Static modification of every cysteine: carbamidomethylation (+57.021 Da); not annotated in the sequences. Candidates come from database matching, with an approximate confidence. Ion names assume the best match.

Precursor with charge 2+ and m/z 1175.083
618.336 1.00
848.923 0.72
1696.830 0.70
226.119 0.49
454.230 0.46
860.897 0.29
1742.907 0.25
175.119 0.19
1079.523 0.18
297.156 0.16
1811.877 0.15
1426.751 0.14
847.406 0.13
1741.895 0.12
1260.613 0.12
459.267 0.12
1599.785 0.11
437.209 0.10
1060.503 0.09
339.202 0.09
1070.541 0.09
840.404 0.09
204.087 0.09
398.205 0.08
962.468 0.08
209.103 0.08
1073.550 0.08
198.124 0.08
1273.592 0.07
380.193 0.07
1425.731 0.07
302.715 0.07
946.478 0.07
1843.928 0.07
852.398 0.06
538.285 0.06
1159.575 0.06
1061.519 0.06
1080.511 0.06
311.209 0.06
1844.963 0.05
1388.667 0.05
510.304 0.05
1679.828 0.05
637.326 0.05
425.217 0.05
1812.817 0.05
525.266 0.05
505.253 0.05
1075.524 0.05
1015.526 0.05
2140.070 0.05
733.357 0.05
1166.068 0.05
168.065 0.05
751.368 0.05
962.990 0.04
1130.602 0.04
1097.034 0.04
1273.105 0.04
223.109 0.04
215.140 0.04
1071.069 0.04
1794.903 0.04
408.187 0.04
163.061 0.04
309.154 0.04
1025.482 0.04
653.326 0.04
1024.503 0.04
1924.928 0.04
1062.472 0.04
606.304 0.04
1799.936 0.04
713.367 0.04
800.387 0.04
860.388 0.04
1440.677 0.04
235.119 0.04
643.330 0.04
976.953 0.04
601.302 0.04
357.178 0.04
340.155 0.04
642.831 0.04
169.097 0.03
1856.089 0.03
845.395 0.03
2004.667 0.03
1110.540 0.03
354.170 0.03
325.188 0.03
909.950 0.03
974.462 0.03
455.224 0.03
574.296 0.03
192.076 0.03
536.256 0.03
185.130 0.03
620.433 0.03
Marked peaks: {"175.119": "y1", "618.336": "y5", "733.357": "y6", "847.406": "y7", "946.478": "y8", "1060.503": "y9", "1159.575": "y10", "1260.613": "y11", "1388.667": "y12", "1599.785": "y14", "800.387": "y14++", "1696.830": "y15", "848.923": "y15++", "1811.877": "y16", "1924.928": "y17", "962.990": "y17++", "1075.524": "y19++", "297.156": "b4", "425.217": "b5", "653.326": "b7", "601.302": "y5-NH3", "1679.828": "y15-NH3", "840.404": "y15-NH3++", "408.187": "b5-NH3", "1166.068": "prec-H2O++", "169.097": "int AP", "198.124": "int PQ-CO", "226.119": "int PQ", "309.154": "int PPN", "339.202": "int PQI", "357.178": "int QID", "454.230": "int PQID", "637.326": "int PPNQTV"}
ID: GAAPQIDPPNQTVNVNDPAQFR (confident)
Mods: none
Elemental formula: C101H157N31O34
Protein match: Basement membrane proteoglycan (unc-52, Q06561)
Protein positions: 1413-1434
Order taken from the database: G1-A3, P9-N10, P18-F21

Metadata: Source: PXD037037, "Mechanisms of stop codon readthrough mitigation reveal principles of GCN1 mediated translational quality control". The study covers Caenorhabditis elegans and Homo sapiens. enzyme=trypsin. Acquisition: HCD on Q Exactive HF.